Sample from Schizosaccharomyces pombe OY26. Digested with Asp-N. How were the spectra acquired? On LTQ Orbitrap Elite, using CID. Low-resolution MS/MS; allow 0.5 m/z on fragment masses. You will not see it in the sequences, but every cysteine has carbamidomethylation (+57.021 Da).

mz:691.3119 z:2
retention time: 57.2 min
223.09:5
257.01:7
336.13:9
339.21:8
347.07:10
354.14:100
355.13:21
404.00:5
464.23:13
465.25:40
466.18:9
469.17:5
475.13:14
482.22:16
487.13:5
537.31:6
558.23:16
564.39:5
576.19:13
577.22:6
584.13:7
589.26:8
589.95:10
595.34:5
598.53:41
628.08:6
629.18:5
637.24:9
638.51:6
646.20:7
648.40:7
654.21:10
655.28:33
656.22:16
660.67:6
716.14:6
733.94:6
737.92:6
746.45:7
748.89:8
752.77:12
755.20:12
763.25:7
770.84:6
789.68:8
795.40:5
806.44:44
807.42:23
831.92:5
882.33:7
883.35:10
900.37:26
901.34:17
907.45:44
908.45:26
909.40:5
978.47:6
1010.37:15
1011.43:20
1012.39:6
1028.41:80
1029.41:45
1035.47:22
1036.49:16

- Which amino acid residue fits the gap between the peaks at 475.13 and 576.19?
  The interval measures 101.06 and matches threonine (T), residue mass 101.05.

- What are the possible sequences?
  DACGATNPIQPTH, 95%

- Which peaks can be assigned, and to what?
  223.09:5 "unassigned"
257.01:7 "y2"
336.13:9 "y3-H2O"
339.21:8 "unassigned"
347.07:10 "b3"
354.14:100 "y3"
355.13:21 "y3 isotope"
404.00:5 "unassigned"
464.23:13 "y4-H2O"
465.25:40 "unassigned"
466.18:9 "unassigned"
469.17:5 "unassigned"
475.13:14 "b5"
482.22:16 "y4"
487.13:5 "unassigned"
537.31:6 "unassigned"
558.23:16 "b6-H2O"
564.39:5 "unassigned"
576.19:13 "b6"
577.22:6 "unassigned"
584.13:7 "unassigned"
589.26:8 "unassigned"
589.95:10 "unassigned"
595.34:5 "y5"
598.53:41 "y11^2+"
628.08:6 "unassigned"
629.18:5 "unassigned"
637.24:9 "unassigned"
638.51:6 "unassigned"
646.20:7 "unassigned"
648.40:7 "unassigned"
654.21:10 "unassigned"
655.28:33 "unassigned"
656.22:16 "unassigned"
660.67:6 "unassigned"
716.14:6 "unassigned"
733.94:6 "unassigned"
737.92:6 "unassigned"
746.45:7 "unassigned"
748.89:8 "unassigned"
752.77:12 "unassigned"
755.20:12 "unassigned"
763.25:7 "unassigned"
770.84:6 "unassigned"
789.68:8 "unassigned"
795.40:5 "unassigned"
806.44:44 "y7"
807.42:23 "y7 isotope"
831.92:5 "unassigned"
882.33:7 "b9-H2O"
883.35:10 "b9-NH3"
900.37:26 "b9"
901.34:17 "b9 isotope"
907.45:44 "y8"
908.45:26 "y8 isotope"
909.40:5 "unassigned"
978.47:6 "y9"
1010.37:15 "b10-H2O"
1011.43:20 "b10-NH3"
1012.39:6 "b10-NH3 isotope"
1028.41:80 "b10"
1029.41:45 "b10 isotope"
1035.47:22 "y10"
1036.49:16 "y10 isotope"

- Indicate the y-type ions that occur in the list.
  y2, y3, y4, y5, y7, y8, y9, y10 and y11.

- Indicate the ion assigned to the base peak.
  The ion observed at m/z 354.14 is y3. It represents the last 3 residues (PTH), charge 1+.

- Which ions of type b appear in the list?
  b3, b5, b6, b9 and b10.

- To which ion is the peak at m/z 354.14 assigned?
  That peak, m/z 354.14, is y3: the last 3 residues (PTH), charge 1+.